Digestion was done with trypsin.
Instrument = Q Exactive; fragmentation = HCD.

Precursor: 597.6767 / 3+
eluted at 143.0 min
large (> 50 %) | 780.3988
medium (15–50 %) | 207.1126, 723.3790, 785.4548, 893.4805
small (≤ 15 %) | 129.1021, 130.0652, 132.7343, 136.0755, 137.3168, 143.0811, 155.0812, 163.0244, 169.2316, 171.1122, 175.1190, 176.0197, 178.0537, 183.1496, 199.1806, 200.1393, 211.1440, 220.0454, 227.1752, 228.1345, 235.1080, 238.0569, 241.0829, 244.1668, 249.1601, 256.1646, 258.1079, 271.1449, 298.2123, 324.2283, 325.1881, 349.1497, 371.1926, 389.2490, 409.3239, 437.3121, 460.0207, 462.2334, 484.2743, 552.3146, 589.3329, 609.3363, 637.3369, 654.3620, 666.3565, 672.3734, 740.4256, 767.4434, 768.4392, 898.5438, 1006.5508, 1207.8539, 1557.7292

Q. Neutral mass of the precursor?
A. Applying (m/z − 1.00728) × 3 yields 1790.008 Da.

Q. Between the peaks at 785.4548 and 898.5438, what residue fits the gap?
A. The residue matching the gap of 113.0890 is leucine or isoleucine (L/I), residue mass 113.0841.

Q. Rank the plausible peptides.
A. SFNLPLLILGGGGYTIR
Assignment confidence: 0.99
Competing matches: none close

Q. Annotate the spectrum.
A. 780.3988 -> y(8); 723.3790 -> y(7); 893.4805 -> y(9); 207.1126 -> a(2); 785.4548 -> b(7); 136.0755 -> imm Y; 324.2283 -> int. LPL; 175.1190 -> y(1); 211.1440 -> int. LP; 389.2490 -> y(3); 349.1497 -> b(3); 609.3363 -> y(5); 199.1806 -> int. LL-CO; 666.3565 -> y(6); 672.3734 -> b(6); 462.2334 -> b(4); 235.1080 -> b(2); 768.4392 -> b(7)-NH3; 437.3121 -> int. LPLL; 200.1393 -> int. NL-CO; 171.1122 -> int. LG; 228.1345 -> int. NL; 227.1752 -> int. LL; 183.1496 -> int. LP-CO; 552.3146 -> y(4); 898.5438 -> b(8); 325.1881 -> int. NLP; 654.3620 -> b(6)-H2O; 767.4434 -> b(7)-H2O

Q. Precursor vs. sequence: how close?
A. theoretical_mz=597.6770; error=-0.4 ppm.